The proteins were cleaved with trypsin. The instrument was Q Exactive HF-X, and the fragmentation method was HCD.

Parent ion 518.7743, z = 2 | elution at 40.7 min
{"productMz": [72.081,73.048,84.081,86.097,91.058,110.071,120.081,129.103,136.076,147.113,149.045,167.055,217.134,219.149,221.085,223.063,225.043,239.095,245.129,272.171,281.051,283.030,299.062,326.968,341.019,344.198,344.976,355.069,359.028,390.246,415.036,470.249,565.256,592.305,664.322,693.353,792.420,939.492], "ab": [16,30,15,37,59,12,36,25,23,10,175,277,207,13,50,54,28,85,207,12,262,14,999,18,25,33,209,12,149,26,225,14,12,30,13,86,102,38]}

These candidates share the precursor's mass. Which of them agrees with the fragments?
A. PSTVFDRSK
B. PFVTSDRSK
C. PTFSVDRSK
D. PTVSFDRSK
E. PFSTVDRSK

B, peptide PFVTSDRSK. Matched b and y fragment ions: 4 for A, 9 for B, 4 for C, 4 for D and 6 for E.

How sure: near certain, 99%
Matched peaks: immonium V = 72.081, immonium K-NH3 = 84.081, immonium F = 120.081, y1-H2O = 129.103, y1 = 147.113, a2 = 217.134, b2 = 245.129, b3 = 344.198, y3 = 390.246, y8 2+ = 470.249, y5 = 592.305, y6 = 693.353, y7 = 792.420, y8 = 939.492